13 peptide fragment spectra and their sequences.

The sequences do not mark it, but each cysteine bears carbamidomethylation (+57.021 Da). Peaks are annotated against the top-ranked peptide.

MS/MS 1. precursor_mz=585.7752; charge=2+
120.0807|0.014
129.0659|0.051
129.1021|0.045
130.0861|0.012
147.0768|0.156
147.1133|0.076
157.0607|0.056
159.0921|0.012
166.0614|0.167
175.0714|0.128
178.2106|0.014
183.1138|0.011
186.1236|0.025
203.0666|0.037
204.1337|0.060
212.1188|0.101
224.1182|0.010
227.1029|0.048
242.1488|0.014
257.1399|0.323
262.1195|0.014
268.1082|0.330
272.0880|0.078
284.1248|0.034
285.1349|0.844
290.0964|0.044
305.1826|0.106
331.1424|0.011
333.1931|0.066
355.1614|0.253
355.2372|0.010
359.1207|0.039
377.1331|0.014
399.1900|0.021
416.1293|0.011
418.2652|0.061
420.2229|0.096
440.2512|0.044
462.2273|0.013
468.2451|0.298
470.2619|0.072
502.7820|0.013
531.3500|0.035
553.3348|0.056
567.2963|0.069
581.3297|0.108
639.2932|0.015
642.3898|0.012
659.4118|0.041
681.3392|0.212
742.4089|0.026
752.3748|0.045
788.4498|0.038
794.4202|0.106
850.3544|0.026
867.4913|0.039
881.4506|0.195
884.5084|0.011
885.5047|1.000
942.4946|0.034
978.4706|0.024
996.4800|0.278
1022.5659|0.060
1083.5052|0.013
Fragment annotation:
- y8, 996.4800
- y5, 681.3392
- y7, 881.4506
- a2, 147.0768
- b2, 175.0714
- y6, 794.4202
- y3, 420.2229
- b3-H2O, 272.0880
- y1, 147.1133
- y4, 567.2963
- y2, 333.1931
- b2-H2O, 157.0607
- y1-H2O, 129.1021
- b3, 290.0964
- b4-H2O, 359.1207
- y8-H2O, 978.4706
- b4, 377.1331
- imm(F), 120.0807
- y9, 1083.5052
- imm(W), 159.0921
- y1-NH3, 130.0861
Candidate: SSDSLNFSWK
Assignment confidence: secure, 99%
Alternative assignments: -

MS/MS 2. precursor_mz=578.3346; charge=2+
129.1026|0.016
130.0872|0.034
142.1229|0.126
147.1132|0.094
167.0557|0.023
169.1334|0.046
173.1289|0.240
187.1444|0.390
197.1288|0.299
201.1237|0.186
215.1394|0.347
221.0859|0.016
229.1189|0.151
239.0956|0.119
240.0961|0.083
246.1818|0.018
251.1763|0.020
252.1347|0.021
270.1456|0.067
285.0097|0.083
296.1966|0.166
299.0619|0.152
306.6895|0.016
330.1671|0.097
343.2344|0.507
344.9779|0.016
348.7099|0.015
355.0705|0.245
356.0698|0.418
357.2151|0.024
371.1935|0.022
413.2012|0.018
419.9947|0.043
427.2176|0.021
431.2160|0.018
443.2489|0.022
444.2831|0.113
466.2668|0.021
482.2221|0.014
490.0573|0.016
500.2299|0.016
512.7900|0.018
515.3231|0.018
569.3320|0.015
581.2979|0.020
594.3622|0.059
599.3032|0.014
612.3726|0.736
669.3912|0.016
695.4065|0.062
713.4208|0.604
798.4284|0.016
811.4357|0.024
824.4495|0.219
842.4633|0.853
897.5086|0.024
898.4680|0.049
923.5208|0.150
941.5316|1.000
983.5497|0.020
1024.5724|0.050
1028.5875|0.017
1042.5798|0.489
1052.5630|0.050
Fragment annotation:
- y9, 941.5316
- y8, 842.4633
- y6, 612.3726
- y7, 713.4208
- y3, 343.2344
- y10, 1042.5798
- a2, 187.1444
- b2, 215.1394
- b2-H2O, 197.1288
- int TV-CO, 173.1289
- y8-H2O, 824.4495
- int TV, 201.1237
- b3-H2O, 296.1966
- int VE, 229.1189
- y9-H2O, 923.5208
- y4, 444.2831
- int TVE, 330.1671
- y1, 147.1132
- int TPA, 270.1456
- y7-H2O, 695.4065
- y6-H2O, 594.3622
- y10-H2O, 1024.5724
- y1-NH3, 130.0872
- y7²⁺, 357.2151
- b4, 443.2489
- int TPAT, 371.1935
- int VETP, 427.2176
- int TPA-H2O, 252.1347
- int PATPV, 466.2668
- y2, 246.1818
- y5, 515.3231
- int TVET, 431.2160
- y10-H2O²⁺, 512.7900
- y6²⁺, 306.6895
- y1-H2O, 129.1026
- precursor-H2O²⁺, 569.3320
Candidate: ITVETPATPVK
Assignment confidence: secure, 99%
Alternative assignments: -

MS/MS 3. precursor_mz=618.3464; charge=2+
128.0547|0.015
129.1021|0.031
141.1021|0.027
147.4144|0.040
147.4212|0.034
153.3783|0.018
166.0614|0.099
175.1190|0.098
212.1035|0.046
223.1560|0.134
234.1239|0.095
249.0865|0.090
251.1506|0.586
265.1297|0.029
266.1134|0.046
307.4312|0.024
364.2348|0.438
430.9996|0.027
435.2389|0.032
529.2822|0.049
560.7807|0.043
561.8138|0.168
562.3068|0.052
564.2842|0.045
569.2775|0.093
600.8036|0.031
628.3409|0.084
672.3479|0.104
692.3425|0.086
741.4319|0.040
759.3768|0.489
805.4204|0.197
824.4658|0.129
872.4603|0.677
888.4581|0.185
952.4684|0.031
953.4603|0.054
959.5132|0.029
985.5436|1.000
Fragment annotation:
- y11, 985.5436
- y10, 872.4603
- b2, 251.1506
- y9, 759.3768
- b3, 364.2348
- a2, 223.1560
- y8, 672.3479
- y1, 175.1190
- int GPG, 212.1035
Candidate: LHLLSSGAGPGAR
Assignment confidence: secure, 99%
Alternative assignments: -

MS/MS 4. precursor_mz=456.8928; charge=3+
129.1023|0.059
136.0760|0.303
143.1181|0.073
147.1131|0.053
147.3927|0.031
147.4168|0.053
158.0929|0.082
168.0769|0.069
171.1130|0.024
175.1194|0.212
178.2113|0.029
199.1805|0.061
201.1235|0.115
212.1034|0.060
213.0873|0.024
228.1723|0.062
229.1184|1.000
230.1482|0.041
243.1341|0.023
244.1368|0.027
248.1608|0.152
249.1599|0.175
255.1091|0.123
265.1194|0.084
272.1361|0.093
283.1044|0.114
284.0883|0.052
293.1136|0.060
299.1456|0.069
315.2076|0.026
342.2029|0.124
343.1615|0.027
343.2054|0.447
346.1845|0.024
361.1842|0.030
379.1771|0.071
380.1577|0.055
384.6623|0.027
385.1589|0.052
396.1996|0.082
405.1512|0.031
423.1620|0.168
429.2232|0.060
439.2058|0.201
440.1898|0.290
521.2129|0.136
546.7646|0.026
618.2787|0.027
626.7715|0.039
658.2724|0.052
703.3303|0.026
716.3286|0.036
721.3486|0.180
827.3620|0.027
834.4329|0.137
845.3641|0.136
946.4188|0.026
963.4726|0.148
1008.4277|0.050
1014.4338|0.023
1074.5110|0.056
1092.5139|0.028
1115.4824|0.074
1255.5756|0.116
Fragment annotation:
- imm(Y), 136.0760
- y6, 721.3486
- a2, 249.1599
- y2, 248.1608
- y8, 963.4726
- y7, 834.4329
- y10, 1255.5756
- y1-H2O, 129.1023
- y9-H2O, 1074.5110
- y1, 147.1131
- y2-H2O, 230.1482
- y6²⁺, 361.1842
- y9, 1092.5139
- y9²⁺, 546.7646
- y6-H2O, 703.3303
Candidate: LYEELSDRDTK
Assignment confidence: secure, 99%
Alternative assignments: -

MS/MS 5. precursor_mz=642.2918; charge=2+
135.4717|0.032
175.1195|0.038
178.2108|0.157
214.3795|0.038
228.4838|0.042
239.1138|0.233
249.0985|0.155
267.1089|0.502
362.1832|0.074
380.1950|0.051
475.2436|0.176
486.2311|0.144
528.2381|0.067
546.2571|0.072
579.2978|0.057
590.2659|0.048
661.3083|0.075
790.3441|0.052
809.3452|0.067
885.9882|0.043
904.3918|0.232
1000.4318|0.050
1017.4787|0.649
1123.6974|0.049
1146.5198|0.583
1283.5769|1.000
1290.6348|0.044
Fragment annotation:
- precursor, 1283.5769
- y8, 1017.4787
- y9, 1146.5198
- b2, 267.1089
- a2, 239.1138
- y7, 904.3918
- y3, 475.2436
- b2-H2O, 249.0985
- y5, 661.3083
- b3-H2O, 362.1832
- b7, 809.3452
- y6, 790.3441
- b3, 380.1950
- y4, 590.2659
- y1, 175.1195
Candidate: HELNEADWNR
Assignment confidence: secure, 99%
Alternative assignments: -

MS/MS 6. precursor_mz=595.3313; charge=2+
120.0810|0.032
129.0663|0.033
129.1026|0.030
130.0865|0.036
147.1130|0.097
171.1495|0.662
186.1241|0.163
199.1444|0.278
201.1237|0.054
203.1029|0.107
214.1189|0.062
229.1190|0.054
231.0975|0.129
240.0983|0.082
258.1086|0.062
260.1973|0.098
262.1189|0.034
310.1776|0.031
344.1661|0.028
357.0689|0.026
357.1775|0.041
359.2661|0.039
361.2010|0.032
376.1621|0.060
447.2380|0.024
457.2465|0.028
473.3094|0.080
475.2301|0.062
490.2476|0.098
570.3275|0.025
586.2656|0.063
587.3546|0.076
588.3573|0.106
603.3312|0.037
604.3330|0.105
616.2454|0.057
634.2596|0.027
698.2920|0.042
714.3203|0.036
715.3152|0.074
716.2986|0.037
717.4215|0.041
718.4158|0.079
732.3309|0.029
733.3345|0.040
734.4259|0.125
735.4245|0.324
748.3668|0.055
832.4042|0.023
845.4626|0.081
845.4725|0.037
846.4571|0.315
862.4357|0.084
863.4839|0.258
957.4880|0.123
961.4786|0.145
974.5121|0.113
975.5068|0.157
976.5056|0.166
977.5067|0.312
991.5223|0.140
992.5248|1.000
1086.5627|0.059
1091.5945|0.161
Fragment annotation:
- a2, 171.1495
- b2, 199.1444
- y8, 991.5223
- y6, 734.4259
- y2, 260.1973
- y1, 147.1130
- y4, 473.3094
- y5, 587.3546
- int FNNV, 475.2301
- int FNN, 376.1621
- int VEQ, 357.1775
- y3, 359.2661
- y1-NH3, 130.0865
- imm(F), 120.0810
- b3-H2O, 310.1776
- y1-H2O, 129.1026
- y5-NH3, 570.3275
Candidate: VVEQFNNVLK
Assignment confidence: secure, 99%
Alternative assignments: -

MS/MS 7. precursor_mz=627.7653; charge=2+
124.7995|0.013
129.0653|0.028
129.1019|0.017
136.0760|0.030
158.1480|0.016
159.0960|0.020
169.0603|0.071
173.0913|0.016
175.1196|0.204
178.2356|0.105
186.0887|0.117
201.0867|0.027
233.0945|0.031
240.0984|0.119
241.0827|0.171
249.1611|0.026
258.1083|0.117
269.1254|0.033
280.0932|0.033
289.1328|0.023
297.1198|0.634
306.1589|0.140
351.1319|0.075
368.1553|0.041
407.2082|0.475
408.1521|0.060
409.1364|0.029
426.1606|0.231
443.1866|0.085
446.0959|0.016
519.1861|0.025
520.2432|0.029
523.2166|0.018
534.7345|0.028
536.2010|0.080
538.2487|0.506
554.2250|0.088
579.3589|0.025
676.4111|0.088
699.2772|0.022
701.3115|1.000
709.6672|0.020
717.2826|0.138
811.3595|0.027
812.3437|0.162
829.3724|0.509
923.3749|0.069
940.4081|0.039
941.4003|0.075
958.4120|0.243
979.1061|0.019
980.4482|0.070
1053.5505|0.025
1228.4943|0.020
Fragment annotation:
- y5, 701.3115
- b3, 297.1198
- y6, 829.3724
- y4, 538.2487
- y3, 407.2082
- y7, 958.4120
- b4, 426.1606
- y1, 175.1196
- y6-NH3, 812.3437
- y2, 306.1589
- b6, 717.2826
- int QE-H2O, 240.0984
- int GQ, 186.0887
- int QE, 258.1083
- b5, 554.2250
- int GQEQ, 443.1866
- y7-NH3, 941.4003
- b2, 169.0603
- b4-H2O, 408.1521
- y7-H2O, 940.4081
- a3, 269.1254
- b3-NH3, 280.0932
- int MT, 233.0945
- imm(Y), 136.0760
- b4-NH3, 409.1364
- y4-H2O, 520.2432
- y8-H2O²⁺, 534.7345
- y6-H2O, 811.3595
- y2-NH3, 289.1328
- b6-H2O, 699.2772
Candidate: [Gln->pyro-Glu]-QGQEQYMTMR
Assignment confidence: secure, 99%
Alternative assignments: -

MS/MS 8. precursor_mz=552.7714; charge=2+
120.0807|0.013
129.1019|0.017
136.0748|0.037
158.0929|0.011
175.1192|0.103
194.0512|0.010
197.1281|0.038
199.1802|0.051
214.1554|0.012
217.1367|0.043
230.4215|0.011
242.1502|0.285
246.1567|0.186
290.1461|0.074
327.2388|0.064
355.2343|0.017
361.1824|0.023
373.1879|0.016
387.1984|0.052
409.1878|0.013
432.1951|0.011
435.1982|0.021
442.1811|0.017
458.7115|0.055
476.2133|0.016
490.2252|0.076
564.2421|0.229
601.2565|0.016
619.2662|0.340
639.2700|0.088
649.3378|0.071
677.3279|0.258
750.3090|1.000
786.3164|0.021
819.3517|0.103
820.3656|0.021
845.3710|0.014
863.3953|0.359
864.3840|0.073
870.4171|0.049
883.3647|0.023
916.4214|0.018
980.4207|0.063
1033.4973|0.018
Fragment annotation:
- y6, 750.3090
- y7, 863.3953
- y5, 619.2662
- b3, 242.1502
- y2, 246.1567
- y1, 175.1192
- y4, 490.2252
- a4, 327.2388
- y3, 361.1824
- y9, 1033.4973
- b4, 355.2343
- y5-H2O, 601.2565
- a3, 214.1554
- y1-NH3, 158.0929
Candidate: AGLIMEEDAR
Assignment confidence: secure, 99%
Alternative assignments: -

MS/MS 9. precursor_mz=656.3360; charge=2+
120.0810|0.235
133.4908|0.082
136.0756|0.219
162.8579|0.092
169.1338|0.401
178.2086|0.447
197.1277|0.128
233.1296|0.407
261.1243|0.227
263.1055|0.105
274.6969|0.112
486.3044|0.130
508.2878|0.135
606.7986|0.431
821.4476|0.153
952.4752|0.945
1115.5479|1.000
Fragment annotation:
- y9, 1115.5479
- y8, 952.4752
- y10²⁺, 606.7986
- int PY-CO, 233.1296
- a2, 169.1338
- imm(F), 120.0810
- int PY, 261.1243
- imm(Y), 136.0756
- y7, 821.4476
- b2, 197.1277
Candidate: VPYMDVVDFVK
Assignment confidence: probable, 90%
Alternative assignments: -

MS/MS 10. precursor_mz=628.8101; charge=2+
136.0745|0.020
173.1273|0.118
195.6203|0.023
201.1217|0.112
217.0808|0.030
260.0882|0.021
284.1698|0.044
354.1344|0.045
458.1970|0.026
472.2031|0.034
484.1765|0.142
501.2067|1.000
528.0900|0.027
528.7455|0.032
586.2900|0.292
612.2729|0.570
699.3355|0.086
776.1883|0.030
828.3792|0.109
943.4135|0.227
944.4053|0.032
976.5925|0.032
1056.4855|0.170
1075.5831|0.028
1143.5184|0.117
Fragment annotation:
- y8, 943.4135
- y9, 1056.4855
- a2, 173.1273
- y10, 1143.5184
- b2, 201.1217
- y7, 828.3792
- y6, 699.3355
- y2, 284.1698
- y8²⁺, 472.2031
- y9²⁺, 528.7455
Candidate: LSLDESDNVHK
Assignment confidence: secure, 99%
Alternative assignments: -

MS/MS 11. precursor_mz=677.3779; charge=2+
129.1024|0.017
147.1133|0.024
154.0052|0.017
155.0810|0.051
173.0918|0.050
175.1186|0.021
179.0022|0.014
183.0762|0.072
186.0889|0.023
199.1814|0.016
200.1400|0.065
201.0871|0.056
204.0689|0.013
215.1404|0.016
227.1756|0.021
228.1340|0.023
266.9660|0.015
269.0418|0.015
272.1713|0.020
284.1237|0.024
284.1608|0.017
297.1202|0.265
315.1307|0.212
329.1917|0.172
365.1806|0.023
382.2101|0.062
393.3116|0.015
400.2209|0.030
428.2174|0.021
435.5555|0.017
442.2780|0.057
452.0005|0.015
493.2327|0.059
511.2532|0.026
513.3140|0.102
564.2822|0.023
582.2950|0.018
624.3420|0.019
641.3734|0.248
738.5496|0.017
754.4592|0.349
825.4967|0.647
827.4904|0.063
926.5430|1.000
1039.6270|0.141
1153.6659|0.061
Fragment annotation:
- y9, 926.5430
- y8, 825.4967
- y7, 754.4592
- b3-H2O, 297.1202
- y6, 641.3734
- b3, 315.1307
- y3, 329.1917
- y10, 1039.6270
- y5, 513.3140
- b2-H2O, 183.0762
- int NL-CO, 200.1400
- y11, 1153.6659
- y4, 442.2780
- b2, 201.0871
- int GP, 155.0810
- a2, 173.0918
- a4, 400.2209
- b5-H2O, 511.2532
- int AN, 186.0889
- int NL, 228.1340
- y1, 175.1186
- b4, 428.2174
- y2, 272.1713
- y6-NH3, 624.3420
- b6-H2O, 582.2950
- int LT, 215.1404
Candidate: EANLTALQAIGPR
Assignment confidence: secure, 99%
Alternative assignments: -

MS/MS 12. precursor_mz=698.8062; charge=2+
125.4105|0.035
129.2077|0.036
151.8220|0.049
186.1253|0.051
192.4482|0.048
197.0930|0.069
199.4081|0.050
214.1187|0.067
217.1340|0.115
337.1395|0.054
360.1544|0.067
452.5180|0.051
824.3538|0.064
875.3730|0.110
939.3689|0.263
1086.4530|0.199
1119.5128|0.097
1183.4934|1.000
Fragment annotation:
- y10, 1183.4934
- y8, 939.3689
- y9, 1086.4530
- y8-CH4SO, 875.3730
- b2-NH3, 197.0930
- int PFD, 360.1544
- b2, 214.1187
- y7, 824.3538
- a2, 186.1253
Candidate: VNPFDGM[Oxidation]SEEQK
Assignment confidence: probable, 90%
Alternative assignments: -

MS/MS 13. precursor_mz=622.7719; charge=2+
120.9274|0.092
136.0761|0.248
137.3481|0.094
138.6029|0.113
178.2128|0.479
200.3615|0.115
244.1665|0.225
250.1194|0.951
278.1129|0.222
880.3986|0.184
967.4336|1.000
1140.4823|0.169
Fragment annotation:
- y8, 967.4336
- a2, 250.1194
- imm(Y), 136.0761
- y2, 244.1665
- b2, 278.1129
- y7, 880.3986
Candidate: NYSCQGQYPK
Assignment confidence: probable, 90%
Alternative assignments: -

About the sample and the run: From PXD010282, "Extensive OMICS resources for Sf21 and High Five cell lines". The study's record names Spodoptera frugiperda and Trichoplusia ni. Proteolysis: trypsin. Fragments with a clear isotope pattern were recalculated as singly charged ions.